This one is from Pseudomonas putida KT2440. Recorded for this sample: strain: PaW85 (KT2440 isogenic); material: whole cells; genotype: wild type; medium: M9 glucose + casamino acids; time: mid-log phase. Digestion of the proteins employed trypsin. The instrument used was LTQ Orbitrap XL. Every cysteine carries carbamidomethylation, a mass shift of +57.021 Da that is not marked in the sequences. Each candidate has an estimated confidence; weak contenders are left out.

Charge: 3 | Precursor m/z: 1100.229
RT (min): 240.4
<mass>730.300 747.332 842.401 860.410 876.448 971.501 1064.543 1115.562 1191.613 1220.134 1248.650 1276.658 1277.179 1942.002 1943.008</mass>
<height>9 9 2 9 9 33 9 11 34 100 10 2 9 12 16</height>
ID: LNATSEMIPITWPGFAQLHPFAPAAQAAGYK
Certainty: tentative, 60%
Observed mass: 3297.665 Da
Ion assignments: 876.448 y(9)+ | 1191.613 y(12)+ | 1942.002 y(19)+ | 971.501 y(19)++ | 1064.543 y(20)++ | 1220.134 y(23)++ | 1276.658 y(24)++ | 747.332 b(7)+ | 860.410 b(8)+ | 730.300 b(7)-NH3+ | 842.401 b(8)-H2O+ | 1943.008 y(19)+ 13C